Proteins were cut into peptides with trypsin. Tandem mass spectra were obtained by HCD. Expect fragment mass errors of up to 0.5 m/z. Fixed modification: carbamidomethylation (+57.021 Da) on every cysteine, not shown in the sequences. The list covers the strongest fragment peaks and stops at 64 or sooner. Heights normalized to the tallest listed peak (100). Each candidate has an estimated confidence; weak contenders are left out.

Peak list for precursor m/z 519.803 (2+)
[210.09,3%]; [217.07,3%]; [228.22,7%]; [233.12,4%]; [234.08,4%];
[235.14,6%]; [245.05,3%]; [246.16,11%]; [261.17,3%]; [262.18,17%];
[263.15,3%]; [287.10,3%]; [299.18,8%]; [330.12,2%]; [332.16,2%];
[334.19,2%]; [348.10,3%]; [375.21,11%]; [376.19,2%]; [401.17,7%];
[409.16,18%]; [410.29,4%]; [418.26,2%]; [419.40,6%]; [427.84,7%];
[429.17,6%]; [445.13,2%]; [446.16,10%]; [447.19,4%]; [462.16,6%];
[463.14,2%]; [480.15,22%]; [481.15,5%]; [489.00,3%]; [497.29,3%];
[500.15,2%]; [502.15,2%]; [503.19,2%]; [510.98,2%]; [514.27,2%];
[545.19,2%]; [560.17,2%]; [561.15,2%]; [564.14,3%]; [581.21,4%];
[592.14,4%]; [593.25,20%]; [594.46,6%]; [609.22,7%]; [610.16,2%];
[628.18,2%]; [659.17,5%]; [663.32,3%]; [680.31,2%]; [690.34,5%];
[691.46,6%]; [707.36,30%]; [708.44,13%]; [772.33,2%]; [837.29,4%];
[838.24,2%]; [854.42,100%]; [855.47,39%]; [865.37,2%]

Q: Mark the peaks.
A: y2+ +VK = 246.16 | y3+ +Y = 409.16 | y4+ +A = 480.15 | y5+ +L = 593.25 | y6+ +N = 707.36 | y7+ +F = 854.42 | b3+ +AIF = 332.16 | b4+ +N = 446.16 | y4-H2O+ = 462.16 | y6-NH3+ = 690.34 | b4-NH3+ = 429.17 | y3+ isotope = 410.29 | b4+ isotope = 447.19 | y4+ isotope = 481.15 | y6+ isotope = 708.44 | y7+ isotope = 855.47

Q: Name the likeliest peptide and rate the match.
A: AIFNLAYVK (prob. 99%)

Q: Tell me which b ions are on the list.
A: b3 and b4.

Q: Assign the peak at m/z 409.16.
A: The identity of the m/z 409.16 peak is y3+: the last 3 residues (YVK), charge 1+.